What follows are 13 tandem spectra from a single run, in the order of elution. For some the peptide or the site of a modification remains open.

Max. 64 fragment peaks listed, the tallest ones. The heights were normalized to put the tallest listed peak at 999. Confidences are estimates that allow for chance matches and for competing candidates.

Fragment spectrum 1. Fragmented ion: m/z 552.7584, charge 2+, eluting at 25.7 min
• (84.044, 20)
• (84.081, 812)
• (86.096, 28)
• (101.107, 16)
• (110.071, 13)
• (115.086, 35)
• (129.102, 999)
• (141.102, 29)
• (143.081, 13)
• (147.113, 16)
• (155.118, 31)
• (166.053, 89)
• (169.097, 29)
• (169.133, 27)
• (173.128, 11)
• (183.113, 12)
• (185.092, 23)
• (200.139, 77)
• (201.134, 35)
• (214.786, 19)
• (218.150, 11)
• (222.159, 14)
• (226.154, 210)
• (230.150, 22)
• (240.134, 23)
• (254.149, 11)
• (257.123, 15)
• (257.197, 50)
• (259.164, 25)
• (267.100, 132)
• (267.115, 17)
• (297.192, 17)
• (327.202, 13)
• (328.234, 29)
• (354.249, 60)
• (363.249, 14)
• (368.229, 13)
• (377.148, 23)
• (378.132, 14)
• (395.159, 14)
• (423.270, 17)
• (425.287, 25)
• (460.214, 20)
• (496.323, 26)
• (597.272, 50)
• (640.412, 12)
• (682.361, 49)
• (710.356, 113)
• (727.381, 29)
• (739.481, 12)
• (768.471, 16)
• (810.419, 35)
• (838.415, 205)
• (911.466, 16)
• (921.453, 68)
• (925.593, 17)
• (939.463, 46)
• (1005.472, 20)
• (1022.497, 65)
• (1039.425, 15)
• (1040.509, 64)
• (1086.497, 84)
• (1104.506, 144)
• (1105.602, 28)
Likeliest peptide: STRDHLQTM[Oxidation]
P(correct): 0.99
Modified residues: oxidation on M9
Chemical formula: C43H73N15O17S
Matched intensity: 25%
Observed mass: 1103.502 Da
Order taken from the database: S1-D4
Assigned peaks: 84.04 [imm. Q-17], 86.10 [imm. L/I], 110.07 [imm. H], 166.05 [y1], 267.10 [y2], 377.15 [y3-18], 378.13 [y3-17], 395.16 [y3], 460.21 [b4], 597.27 [b5], 682.36 [a6], 710.36 [b6], 810.42 [a7], 838.42 [b7], 911.47 [a8], 921.45 [b8-18], 939.46 [b8], 1104.51 [prec]

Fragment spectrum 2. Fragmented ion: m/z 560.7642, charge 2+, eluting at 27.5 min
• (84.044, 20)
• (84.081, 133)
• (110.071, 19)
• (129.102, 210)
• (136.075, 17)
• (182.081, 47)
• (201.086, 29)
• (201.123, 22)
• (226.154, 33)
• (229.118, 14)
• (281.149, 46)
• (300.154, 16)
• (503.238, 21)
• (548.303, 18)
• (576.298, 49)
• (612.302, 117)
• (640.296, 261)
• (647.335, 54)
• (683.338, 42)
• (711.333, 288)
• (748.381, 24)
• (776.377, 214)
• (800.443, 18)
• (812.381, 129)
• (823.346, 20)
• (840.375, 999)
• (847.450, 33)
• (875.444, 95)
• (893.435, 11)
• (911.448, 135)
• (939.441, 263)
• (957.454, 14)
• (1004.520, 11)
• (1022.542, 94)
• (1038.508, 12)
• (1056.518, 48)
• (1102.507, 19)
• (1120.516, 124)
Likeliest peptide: RAM[Oxidation]QHAEVY
P(correct): 0.99
Modified residues: oxidation on M3
Chemical formula: C47H73N15O15S
Matched intensity: 82%
Observed mass: 1119.514 Da
Order taken from the database: R1-Q4
Assigned peaks: 84.04 [imm. E-18], 110.07 [imm. H], 136.08 [imm. Y], 182.08 [y1], 201.09 [internal AE], 201.12 [internal EV-28], 229.12 [internal EV], 281.15 [y2], 300.15 [internal AEV], 503.24 [b4], 576.30 [b5-64], 612.30 [a5], 640.30 [b5], 647.34 [b6-64], 683.34 [a6], 711.33 [b6], 776.38 [b7-64], 812.38 [a7], 823.35 [b7-17], 840.38 [b7], 875.44 [b8-64], 911.45 [a8], 939.44 [b8], 1120.52 [prec]

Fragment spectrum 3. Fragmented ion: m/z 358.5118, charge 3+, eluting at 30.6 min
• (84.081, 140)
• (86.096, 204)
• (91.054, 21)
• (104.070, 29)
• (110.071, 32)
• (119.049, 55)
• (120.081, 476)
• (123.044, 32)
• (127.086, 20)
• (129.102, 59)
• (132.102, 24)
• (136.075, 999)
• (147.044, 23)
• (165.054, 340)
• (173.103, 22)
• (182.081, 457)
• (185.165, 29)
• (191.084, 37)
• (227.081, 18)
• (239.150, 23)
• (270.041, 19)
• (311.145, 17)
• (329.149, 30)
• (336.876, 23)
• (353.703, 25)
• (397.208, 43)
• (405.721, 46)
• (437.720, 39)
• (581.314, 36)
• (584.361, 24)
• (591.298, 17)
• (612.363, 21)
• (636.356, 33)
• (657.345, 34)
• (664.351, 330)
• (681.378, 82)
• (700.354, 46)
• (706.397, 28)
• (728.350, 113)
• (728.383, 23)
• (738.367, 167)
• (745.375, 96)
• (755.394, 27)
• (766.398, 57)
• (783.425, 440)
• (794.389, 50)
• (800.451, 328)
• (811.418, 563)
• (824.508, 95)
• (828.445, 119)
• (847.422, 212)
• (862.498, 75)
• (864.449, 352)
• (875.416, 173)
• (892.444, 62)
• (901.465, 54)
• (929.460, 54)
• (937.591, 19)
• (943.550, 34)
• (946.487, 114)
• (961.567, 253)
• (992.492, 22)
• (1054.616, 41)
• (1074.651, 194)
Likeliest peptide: M[Oxidation]ARKAGNFY
P(correct): 0.90
Modified residues: oxidation on M1
Chemical formula: C47H72N14O13S
Matched intensity: 41%
Observed mass: 1072.514 Da
Order taken from the database: M1-N7
Assigned peaks: 84.08 [imm. K-17], 120.08 [imm. F], 136.08 [imm. Y], 182.08 [y1], 191.08 [a2], 329.15 [y2], 437.72 [b8-18^2+], 681.38 [b7-64], 728.35 [b7-17], 745.38 [b7], 828.45 [b8-64], 864.45 [a8], 875.42 [b8-17], 892.44 [b8]

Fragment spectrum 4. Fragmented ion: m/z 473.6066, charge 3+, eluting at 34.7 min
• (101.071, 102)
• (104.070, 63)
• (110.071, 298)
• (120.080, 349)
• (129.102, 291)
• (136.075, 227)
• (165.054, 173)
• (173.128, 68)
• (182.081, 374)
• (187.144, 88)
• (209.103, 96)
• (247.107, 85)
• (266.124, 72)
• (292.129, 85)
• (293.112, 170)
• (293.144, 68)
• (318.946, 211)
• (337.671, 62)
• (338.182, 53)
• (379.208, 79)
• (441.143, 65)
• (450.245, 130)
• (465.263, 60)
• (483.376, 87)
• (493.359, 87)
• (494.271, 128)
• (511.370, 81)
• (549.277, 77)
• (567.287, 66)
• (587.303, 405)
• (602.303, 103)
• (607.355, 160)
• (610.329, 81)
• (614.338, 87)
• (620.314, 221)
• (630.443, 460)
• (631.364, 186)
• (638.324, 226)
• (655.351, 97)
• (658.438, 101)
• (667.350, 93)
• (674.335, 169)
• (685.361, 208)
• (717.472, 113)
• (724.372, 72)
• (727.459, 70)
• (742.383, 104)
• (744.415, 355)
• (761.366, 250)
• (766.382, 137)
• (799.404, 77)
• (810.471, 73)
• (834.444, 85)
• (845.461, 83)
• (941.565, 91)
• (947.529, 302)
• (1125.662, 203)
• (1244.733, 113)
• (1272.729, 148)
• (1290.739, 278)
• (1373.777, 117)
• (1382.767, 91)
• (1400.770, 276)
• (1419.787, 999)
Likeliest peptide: LRKLFSSHRFQ
P(correct): 0.99
Modified residues: none
Chemical formula: C65H103N21O15
Matched intensity: 30%
Observed mass: 1417.798 Da
Order taken from the database: L1-L4
Assigned peaks: 101.07 [imm. Q], 110.07 [imm. H], 120.08 [imm. F], 337.67 [y5^2+], 450.25 [y3], 483.38 [a4], 493.36 [b4-18], 511.37 [b4], 587.30 [y4], 630.44 [a5], 658.44 [b5], 674.34 [y5], 727.46 [b6-18], 761.37 [y6], 1125.66 [b9], 1244.73 [a10], 1272.73 [b10]

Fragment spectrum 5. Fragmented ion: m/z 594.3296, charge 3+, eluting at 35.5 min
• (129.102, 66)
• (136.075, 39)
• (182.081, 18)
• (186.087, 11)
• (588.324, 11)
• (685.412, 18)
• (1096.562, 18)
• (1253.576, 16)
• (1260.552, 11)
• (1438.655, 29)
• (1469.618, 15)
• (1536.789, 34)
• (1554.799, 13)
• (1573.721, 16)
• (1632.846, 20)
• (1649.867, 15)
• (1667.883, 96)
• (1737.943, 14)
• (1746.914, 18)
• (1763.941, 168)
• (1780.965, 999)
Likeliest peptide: RRGYYNGTKFHRII
P(correct): 0.60
Lower-ranked matches: something else - 0.40
Observed mass: 1779.967 Da
Assigned peaks: 136.08 [imm. Y], 588.32 [prec-18^3+], 685.41 [y5], 1096.56 [b9], 1536.79 [b12], 1632.85 [b13-17], 1649.87 [b13], 1780.97 [prec]

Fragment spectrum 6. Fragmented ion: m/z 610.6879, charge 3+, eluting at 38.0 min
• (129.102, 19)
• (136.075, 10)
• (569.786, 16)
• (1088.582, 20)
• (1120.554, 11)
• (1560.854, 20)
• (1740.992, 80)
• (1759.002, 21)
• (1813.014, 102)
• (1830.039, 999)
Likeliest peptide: IRTLLQARNFERNKA
P(correct): 0.60
Lower-ranked matches: something else - 0.40
Observed mass: 1829.042 Da
Assigned peaks: 1560.85 [y13], 1740.99 [b14], 1830.04 [prec]

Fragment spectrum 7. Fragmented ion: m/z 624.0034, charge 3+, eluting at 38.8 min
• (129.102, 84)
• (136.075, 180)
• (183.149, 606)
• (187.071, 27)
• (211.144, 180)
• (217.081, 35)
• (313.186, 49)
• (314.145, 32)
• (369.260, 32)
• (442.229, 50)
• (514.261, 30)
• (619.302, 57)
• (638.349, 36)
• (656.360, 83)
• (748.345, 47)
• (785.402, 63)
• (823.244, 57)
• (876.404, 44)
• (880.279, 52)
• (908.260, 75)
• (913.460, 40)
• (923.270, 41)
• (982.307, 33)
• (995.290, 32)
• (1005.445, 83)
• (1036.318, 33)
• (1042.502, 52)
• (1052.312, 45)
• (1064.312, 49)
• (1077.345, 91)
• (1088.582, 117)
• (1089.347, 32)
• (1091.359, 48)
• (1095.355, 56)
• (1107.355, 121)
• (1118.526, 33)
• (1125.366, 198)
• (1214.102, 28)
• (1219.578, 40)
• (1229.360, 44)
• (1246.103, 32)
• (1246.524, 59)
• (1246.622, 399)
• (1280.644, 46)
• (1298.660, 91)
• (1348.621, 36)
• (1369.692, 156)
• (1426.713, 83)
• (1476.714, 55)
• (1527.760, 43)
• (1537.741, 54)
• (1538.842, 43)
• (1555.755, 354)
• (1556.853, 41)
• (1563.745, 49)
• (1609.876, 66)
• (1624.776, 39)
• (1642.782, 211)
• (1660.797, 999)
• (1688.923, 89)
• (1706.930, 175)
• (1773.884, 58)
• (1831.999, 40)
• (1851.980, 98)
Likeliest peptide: YPALKNSKYQLLHHSA
P(correct): 0.90
Modified residues: none
Chemical formula: C86H132N24O23
Matched intensity: 11%
Observed mass: 1868.988 Da
Order taken from the database: L4-H13, H14-A16
Assigned peaks: 136.08 [imm. Y], 314.15 [y3], 1280.64 [y11-17], 1538.84 [y13], 1556.85 [b13], 1609.88 [y14], 1688.92 [y15-18], 1706.93 [y15]

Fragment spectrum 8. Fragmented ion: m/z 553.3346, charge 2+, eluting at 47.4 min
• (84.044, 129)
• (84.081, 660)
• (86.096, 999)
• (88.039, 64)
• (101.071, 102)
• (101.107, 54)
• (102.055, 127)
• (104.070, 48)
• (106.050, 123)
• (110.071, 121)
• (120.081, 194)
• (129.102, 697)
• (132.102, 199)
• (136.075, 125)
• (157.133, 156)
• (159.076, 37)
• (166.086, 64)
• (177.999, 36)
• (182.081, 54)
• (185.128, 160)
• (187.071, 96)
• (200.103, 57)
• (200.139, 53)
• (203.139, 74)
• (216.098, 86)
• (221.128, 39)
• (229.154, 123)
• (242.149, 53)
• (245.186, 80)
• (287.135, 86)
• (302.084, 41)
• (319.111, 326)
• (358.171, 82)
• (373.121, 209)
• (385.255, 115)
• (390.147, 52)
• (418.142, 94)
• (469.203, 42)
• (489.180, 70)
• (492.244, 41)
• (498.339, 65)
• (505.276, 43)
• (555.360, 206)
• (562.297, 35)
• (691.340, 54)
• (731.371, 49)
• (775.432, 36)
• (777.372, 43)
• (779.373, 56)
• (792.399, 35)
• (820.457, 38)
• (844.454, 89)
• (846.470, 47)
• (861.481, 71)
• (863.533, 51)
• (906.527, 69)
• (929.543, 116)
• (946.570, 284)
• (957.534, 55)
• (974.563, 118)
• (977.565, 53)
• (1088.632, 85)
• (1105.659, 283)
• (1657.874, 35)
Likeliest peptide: KAYEKLQIL
P(correct): 0.99
Modified residues: none
Chemical formula: C52H88N12O14
Matched intensity: 45%
Observed mass: 1104.655 Da
Order taken from the database: Y3-E4, K5-Q7
Assigned peaks: 84.04 [imm. E-18], 84.08 [imm. K-17], 86.10 [imm. L/I], 101.07 [imm. Q], 101.11 [a1], 102.06 [imm. E], 132.10 [y1], 136.08 [imm. Y], 200.14 [b2], 245.19 [y2], 492.24 [b4], 844.45 [b7-17], 861.48 [b7], 906.53 [y7], 946.57 [a8], 957.53 [b8-17], 974.56 [b8], 977.57 [y8], 1105.66 [prec]

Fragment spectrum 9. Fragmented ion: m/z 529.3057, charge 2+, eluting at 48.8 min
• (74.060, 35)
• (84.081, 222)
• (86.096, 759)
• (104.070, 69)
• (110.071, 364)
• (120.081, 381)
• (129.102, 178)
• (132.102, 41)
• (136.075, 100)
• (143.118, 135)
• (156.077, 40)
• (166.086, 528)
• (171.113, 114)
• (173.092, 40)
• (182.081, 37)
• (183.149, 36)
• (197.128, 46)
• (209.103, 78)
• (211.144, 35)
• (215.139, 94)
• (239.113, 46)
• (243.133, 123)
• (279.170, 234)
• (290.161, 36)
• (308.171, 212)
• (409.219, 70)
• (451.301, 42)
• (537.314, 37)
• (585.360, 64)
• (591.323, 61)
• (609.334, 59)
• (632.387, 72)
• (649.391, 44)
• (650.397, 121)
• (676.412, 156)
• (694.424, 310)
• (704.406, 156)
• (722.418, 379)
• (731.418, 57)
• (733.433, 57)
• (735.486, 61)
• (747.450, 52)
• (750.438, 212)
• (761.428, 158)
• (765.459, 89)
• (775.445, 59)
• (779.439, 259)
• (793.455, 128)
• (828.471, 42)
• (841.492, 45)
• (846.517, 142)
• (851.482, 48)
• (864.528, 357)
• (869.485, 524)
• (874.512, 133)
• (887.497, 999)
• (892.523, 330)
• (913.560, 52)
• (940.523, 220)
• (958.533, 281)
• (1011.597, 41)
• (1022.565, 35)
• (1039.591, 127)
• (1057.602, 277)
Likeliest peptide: VAHTKIELF
P(correct): 0.99
Modified residues: none
Chemical formula: C50H80N12O13
Matched intensity: 72%
Observed mass: 1056.597 Da
Order taken from the database: none
Assigned peaks: 74.06 [imm. T], 84.08 [imm. K-17], 86.10 [imm. L/I], 110.07 [imm. H], 120.08 [imm. F], 143.12 [a2], 166.09 [y1], 171.11 [b2], 209.10 [internal AH], 215.14 [internal IE-28], 239.11 [internal HT], 243.13 [internal IE], 279.17 [y2], 290.16 [b3-18], 308.17 [b3], 409.22 [b4], 537.31 [b5], 632.39 [b6-18], 649.39 [y5], 650.40 [b6], 750.44 [y6], 761.43 [b7-18], 779.44 [b7], 864.53 [a8], 869.49 [y7-18], 874.51 [b8-18], 887.50 [y7], 892.52 [b8], 940.52 [y8-18], 958.53 [y8], 1057.60 [prec]

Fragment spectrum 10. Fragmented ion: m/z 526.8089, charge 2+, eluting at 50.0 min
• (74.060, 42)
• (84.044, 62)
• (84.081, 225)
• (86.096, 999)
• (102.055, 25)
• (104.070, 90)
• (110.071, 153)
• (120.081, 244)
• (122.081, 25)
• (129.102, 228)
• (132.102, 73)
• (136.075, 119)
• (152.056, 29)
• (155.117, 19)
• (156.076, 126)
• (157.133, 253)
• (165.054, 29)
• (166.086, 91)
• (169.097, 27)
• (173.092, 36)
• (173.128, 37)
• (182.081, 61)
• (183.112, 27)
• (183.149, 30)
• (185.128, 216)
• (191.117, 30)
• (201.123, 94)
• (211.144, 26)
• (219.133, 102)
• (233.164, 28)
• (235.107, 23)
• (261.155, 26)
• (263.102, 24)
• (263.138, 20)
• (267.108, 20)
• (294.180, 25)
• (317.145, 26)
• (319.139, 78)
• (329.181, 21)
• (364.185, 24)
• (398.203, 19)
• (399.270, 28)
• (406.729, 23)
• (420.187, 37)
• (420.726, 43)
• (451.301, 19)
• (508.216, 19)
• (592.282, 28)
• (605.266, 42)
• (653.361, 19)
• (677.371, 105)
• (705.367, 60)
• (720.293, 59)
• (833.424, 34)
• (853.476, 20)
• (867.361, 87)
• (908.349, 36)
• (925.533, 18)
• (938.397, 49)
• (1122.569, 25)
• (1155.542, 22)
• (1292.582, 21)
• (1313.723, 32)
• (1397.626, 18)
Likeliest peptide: KASLAAILEH
P(correct): 0.90
Modified residues: none
Chemical formula: C47H81N13O14
Matched intensity: 36%
Observed mass: 1051.603 Da
Order taken from the database: K1-A2, S3-L4, A5-I7, L8-E9
Assigned peaks: 84.04 [imm. E-18], 84.08 [imm. K-17], 86.10 [imm. L/I], 102.06 [imm. E], 110.07 [imm. H], 156.08 [y1], 183.11 [b2-17], 267.11 [y2-18], 398.20 [y3], 653.36 [y6], 853.48 [y8]

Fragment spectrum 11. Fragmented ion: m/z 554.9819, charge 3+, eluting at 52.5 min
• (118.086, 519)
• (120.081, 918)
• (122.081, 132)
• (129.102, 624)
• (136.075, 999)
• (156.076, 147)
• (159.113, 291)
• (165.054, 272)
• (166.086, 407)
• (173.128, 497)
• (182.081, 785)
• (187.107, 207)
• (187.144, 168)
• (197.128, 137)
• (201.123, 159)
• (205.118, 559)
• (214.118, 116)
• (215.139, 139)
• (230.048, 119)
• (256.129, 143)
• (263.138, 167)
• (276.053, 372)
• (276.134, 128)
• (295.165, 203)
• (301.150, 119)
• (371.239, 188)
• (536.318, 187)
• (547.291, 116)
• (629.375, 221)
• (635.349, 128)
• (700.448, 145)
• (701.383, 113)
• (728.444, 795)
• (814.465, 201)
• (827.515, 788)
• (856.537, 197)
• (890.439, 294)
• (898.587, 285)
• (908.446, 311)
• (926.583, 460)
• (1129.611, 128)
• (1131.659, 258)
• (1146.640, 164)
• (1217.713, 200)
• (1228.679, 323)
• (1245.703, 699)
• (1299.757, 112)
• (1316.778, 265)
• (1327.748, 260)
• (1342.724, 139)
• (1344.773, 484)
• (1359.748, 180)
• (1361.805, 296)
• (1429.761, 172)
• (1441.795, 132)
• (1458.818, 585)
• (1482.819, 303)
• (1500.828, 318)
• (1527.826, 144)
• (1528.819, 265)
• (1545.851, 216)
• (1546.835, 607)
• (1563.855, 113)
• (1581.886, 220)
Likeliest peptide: VPLRYVKFQNVNSV
P(correct): 0.99
Modified residues: none
Chemical formula: C77H123N21O20
Matched intensity: 51%
Observed mass: 1661.924 Da
Order taken from the database: L3-Y5, F8-Q9
Assigned peaks: 118.09 [y1], 120.08 [imm. F], 136.08 [imm. Y], 187.11 [y2-18], 197.13 [b2], 205.12 [y2], 214.12 [internal NV], 263.14 [internal YV], 276.13 [internal FQ], 301.15 [y3-18], 629.38 [b5], 700.45 [a6], 728.44 [b6], 856.54 [b7], 1131.66 [b9], 1217.71 [a10], 1228.68 [b10-17], 1245.70 [b10], 1316.78 [a11], 1327.75 [b11-17], 1344.77 [b11], 1441.80 [b12-17], 1458.82 [b12], 1527.83 [b13-18], 1528.82 [b13-17], 1545.85 [b13], 1546.84 [y13-17], 1563.86 [y13]

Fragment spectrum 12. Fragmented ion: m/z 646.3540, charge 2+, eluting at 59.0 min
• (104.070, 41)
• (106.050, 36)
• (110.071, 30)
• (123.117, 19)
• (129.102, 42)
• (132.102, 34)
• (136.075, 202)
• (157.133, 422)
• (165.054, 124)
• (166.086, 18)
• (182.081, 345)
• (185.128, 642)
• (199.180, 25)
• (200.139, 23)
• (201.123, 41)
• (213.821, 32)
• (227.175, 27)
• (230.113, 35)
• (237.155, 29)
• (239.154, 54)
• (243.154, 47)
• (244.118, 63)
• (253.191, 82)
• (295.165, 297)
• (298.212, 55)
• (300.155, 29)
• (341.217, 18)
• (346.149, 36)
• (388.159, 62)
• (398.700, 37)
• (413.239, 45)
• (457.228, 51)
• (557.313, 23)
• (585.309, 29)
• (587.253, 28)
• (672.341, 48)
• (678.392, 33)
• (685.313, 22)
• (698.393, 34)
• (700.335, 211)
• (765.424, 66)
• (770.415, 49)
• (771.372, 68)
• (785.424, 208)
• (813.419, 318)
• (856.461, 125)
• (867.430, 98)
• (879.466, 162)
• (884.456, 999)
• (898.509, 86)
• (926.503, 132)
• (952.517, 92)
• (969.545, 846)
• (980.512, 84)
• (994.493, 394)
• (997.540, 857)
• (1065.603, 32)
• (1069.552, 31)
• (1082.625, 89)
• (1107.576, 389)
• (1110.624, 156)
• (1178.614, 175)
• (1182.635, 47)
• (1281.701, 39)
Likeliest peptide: IAIDNSRNILY
P(correct): 0.99
Modified residues: none
Chemical formula: C57H94N16O18
Matched intensity: 74%
Observed mass: 1290.693 Da
Order taken from the database: none
Assigned peaks: 136.08 [imm. Y], 157.13 [a2], 182.08 [y1], 185.13 [b2], 199.18 [internal IL-28], 227.18 [internal IL], 295.17 [y2], 298.21 [b3], 300.16 [internal AID], 341.22 [internal NIL], 413.24 [b4], 678.39 [y5], 765.42 [y6], 770.42 [b7], 856.46 [a8], 867.43 [b8-17], 879.47 [y7], 884.46 [b8], 969.55 [a9], 980.51 [b9-17], 994.49 [y8], 997.54 [b9], 1082.63 [a10], 1107.58 [y9], 1110.62 [b10], 1178.61 [y10]

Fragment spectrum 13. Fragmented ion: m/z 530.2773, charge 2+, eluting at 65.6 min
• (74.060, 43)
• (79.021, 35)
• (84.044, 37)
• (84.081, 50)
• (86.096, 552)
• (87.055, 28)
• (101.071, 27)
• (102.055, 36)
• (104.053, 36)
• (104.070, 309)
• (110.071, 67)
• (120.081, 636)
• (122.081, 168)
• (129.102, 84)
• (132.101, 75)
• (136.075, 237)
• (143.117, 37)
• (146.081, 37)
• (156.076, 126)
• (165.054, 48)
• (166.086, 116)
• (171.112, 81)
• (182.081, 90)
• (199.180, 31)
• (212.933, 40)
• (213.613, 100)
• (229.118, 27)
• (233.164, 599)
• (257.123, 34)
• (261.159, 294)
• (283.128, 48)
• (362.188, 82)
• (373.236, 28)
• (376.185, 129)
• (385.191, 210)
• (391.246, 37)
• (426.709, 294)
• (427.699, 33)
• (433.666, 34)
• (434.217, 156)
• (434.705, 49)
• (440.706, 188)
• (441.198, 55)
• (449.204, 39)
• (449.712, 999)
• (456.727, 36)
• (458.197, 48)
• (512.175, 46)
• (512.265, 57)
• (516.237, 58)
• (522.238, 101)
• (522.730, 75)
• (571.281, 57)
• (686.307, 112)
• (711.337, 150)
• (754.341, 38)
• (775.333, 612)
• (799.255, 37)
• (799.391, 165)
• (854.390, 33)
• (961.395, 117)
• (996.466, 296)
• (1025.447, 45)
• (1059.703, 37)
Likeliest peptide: FLIDLNSTH
P(correct): 0.99
Modified residues: none
Chemical formula: C48H74N12O15
Matched intensity: 32%
Observed mass: 1058.540 Da
Order taken from the database: F1-L2, N6-S7
Assigned peaks: 74.06 [imm. T], 86.10 [imm. L/I], 87.06 [imm. N], 110.07 [imm. H], 120.08 [imm. F], 156.08 [y1], 233.16 [a2], 257.12 [y2], 261.16 [b2], 458.20 [y4], 571.28 [y5], 686.31 [y6], 799.39 [y7]

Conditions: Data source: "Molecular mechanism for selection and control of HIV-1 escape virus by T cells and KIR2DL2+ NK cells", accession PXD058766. Species listed for the study: Homo sapiens and Human immunodeficiency virus 1. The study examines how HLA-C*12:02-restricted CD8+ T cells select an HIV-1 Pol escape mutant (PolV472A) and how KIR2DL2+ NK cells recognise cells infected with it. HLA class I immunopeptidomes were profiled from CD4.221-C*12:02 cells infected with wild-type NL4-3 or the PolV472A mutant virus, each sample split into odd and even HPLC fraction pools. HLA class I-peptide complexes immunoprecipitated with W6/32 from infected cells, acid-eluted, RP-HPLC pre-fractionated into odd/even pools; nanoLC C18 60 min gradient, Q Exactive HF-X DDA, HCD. Sample details: strain: CD4.221-C*12:02; material: B lymphoblastoid cells; treatment: HIV-1 NL4-3 infection; genotype: virus wild type; time: 3 days post infection; extract: HLA class I peptides (W6/32 immunoprecipitation); fraction: odd fraction pool. The peptides were measured without protease digestion.